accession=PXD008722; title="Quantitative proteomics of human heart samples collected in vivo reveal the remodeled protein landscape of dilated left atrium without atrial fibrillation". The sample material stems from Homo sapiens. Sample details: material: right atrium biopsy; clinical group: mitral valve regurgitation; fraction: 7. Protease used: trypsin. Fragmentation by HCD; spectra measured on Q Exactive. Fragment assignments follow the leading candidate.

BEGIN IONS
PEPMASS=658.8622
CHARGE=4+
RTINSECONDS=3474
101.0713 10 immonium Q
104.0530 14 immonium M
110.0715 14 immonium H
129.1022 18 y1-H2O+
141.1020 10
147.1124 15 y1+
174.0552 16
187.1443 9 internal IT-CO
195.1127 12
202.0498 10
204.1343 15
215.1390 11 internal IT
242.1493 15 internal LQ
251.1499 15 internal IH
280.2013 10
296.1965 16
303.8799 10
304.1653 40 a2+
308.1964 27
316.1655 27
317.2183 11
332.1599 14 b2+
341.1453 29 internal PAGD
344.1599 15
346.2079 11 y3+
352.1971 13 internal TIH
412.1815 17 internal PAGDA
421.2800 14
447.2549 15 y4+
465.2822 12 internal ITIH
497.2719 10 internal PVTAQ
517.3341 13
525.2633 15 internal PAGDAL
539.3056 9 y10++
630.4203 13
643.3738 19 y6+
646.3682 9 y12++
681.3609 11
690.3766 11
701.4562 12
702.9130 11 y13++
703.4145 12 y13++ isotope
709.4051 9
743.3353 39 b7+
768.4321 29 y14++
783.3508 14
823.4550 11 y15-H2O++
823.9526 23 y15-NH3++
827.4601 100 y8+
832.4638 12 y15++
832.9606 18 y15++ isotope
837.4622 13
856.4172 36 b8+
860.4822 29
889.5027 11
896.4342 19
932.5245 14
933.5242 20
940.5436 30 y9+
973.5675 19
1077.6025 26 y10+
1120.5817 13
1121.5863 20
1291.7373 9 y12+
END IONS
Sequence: W[Dioxidation]LPAGDALLQMITIHLPSPVTAQK
Confidence: strong, 90%
Competing matches: n/a
Modified residues: dioxidation on W1
Bond coverage: 14 of 23
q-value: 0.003
Observed mass: 2631.420 Da
Residues whose order the peaks leave open: W1-L2, P3-A7, T13-I14, P17-S18, P19-V20, A22-Q23